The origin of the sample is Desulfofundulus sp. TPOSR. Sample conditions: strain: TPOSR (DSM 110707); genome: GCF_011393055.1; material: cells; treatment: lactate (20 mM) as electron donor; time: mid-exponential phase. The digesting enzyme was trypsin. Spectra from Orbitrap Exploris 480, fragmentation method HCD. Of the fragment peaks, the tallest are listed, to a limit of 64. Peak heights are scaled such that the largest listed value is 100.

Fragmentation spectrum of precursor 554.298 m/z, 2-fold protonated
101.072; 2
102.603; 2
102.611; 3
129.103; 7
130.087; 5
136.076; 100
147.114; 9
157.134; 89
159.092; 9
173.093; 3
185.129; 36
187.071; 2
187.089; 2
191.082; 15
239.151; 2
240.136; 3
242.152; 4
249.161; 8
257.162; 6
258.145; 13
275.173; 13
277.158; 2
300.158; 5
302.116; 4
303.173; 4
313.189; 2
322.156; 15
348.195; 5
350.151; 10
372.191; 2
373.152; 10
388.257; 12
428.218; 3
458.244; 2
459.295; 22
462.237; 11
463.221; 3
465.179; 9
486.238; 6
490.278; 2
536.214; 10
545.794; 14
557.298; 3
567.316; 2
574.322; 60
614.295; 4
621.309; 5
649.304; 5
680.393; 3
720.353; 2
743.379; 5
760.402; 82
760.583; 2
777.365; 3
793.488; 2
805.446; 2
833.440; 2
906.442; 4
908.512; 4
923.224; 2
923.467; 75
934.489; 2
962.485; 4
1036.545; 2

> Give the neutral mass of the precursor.
Neutral mass: 1106.581 Da; formula: (m/z − 1.00728) × 2.

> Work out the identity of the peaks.
147.114 y1 +K, 275.173 y2 +Q, 388.257 y3 +L, 459.295 y4 +A, 574.322 y5 +D, 760.402 y6 +W, 923.467 y7 +Y, 462.237 y7 2+, 1036.545 y8 +L, 185.129 b2 +AL, 348.195 b3 +Y, 649.304 b5 +WD, 129.103 y1-H2O, 130.087 y1-NH3, 257.162 y2-H2O, 258.145 y2-NH3, 557.298 y5-NH3, 743.379 y6-NH3, 372.191 y6-NH3 2+, 906.442 y7-NH3, 157.134 a2, 621.309 a5, 187.071 internal-DA, 242.152 internal-LQ, 249.161 internal-LY-CO, 277.158 internal-LY, 300.158 internal-DAL, 302.116 internal-WD, 313.189 internal-ALQ, 322.156 internal-YW-CO, 350.151 internal-YW, 373.152 internal-WDA, 428.218 internal-DALQ, 465.179 internal-YWD, 486.238 internal-WDAL, 536.214 internal-YWDA, 101.072 imm Q, 136.076 imm Y, 159.092 imm W

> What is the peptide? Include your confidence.
ALYWDALQK
Confidence in the match: confident, 99%
Not ruled out: none in contention

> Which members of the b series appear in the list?
b2, b3 and b5.

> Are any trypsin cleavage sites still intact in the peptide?
No missed sites.

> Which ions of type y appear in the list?
y1, y2, y3, y4, y5, y6, y7 and y8.